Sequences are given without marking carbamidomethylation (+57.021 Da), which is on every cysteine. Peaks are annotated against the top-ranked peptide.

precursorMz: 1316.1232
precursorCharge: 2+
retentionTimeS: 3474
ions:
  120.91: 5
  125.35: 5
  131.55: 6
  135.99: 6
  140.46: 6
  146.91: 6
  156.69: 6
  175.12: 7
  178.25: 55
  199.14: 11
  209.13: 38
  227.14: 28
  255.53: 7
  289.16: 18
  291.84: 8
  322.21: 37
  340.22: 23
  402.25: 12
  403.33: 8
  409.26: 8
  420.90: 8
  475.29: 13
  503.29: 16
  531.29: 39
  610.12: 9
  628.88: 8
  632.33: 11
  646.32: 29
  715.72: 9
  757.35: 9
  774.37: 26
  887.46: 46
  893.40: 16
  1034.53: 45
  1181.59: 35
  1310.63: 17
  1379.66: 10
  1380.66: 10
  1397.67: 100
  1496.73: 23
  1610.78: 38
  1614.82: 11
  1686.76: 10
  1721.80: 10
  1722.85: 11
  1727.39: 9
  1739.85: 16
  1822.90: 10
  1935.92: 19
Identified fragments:
y1+ +R: 175.12
y2+ +N: 289.16
y3+ +L: 402.25
y4+ +E: 531.29
y5+ +D: 646.32
y6+ +Q: 774.37
y7+ +L: 887.46
y8+ +F: 1034.53
y9+ +F: 1181.59
y10+ +E: 1310.63
y11+ +S: 1397.67
y12+ +V: 1496.73
y13+ +N: 1610.78
b2+ +(+26)-LS: 227.14
b3+ +L: 340.22
b4+ +Y: 503.29
b5+ +E: 632.33
b7+ +NM(ox): 893.40
y6-NH3+: 757.35
y11-H2O+: 1379.66
y14-NH3+: 1721.80
y16-CH4SO+: 1935.92
b2-H2O+: 209.13
b3-H2O+: 322.21
a2+: 199.14
a4+: 475.29
y11-H2O+ 13C: 1380.66
Best candidate: (+26)-LSLYENM(ox)QNVSEFFLQDELNR
Confidence: strong
PTMs: an acetaldehyde adduct on the N-terminus and oxidation on M7
Monoisotopic mass: 2630.2323 Da
Error: -0.2 ppm
Intensity explained: 75%
Bond coverage: 18 of 20
Neutral mass: 2630.232 Da
Order taken from the database: L1-S2, N6-M7

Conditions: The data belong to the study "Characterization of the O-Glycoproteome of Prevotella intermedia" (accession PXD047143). Species of origin: Prevotella intermedia ATCC 25611 = DSM 20706. Sample details: strain: ATCC 25611. The proteins had been digested by trypsin. The spectra were recorded on Orbitrap Fusion Lumos.